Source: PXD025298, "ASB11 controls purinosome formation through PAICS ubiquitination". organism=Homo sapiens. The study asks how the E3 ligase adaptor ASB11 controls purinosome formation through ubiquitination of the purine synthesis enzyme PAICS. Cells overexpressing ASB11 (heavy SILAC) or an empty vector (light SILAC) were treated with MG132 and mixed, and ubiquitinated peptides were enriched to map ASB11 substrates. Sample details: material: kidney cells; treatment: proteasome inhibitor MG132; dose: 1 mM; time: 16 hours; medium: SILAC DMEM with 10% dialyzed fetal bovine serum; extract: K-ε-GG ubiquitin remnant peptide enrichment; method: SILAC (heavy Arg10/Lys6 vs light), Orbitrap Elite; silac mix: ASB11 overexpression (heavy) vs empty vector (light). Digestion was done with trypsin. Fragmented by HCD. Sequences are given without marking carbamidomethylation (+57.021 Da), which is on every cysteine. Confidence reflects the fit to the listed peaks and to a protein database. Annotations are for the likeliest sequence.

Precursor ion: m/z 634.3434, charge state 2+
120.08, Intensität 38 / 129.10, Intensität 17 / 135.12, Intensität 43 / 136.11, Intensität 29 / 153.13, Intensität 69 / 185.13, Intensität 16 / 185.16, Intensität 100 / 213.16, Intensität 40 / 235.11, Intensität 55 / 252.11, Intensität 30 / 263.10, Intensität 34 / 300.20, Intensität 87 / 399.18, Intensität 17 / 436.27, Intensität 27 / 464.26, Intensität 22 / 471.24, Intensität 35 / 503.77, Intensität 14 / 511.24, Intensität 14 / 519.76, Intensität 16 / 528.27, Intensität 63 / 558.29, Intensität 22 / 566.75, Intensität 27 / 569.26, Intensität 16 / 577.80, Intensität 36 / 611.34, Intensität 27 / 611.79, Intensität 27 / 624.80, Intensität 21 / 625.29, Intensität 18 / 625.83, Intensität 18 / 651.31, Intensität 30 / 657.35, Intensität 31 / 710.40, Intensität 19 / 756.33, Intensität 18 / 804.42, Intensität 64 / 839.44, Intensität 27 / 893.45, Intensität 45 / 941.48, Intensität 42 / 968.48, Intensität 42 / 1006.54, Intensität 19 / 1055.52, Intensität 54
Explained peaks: 120.08 imm(F); 135.12 y1-H2O+; 136.11 y1-NH3+; 153.13 y1+; 185.16 a2+; 213.16 b2+; 252.11 internal NH; 300.20 y2+; 399.18 internal NHF; 436.27 a4+; 464.26 b4+; 471.24 y7++; 519.76 y8-NH3++; 528.27 y8++; 558.29 y4+; 577.80 y9++; 625.83 prec-NH3++; 657.35 y5+; 710.40 b6+; 804.42 y6+; 839.44 b7+; 941.48 y7+; 968.48 b8+; 1055.52 y8+
Best candidate: LVNHFVEEFK[Label:13C(6)] (prob. 99%)
Modified residues: a heavy SILAC label on K10
Theoretical neutral mass: 1266.6704 Da
Precursor error: +1.5 ppm
Share of listed intensity explained: 71%
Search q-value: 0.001
Source protein: Heat shock 70 kDa protein 1A (HSPA1A, P0DMV8)
Protein positions: 237-246
Organism: Homo sapiens
Observed mass: 1266.672 Da
Order taken from the database: none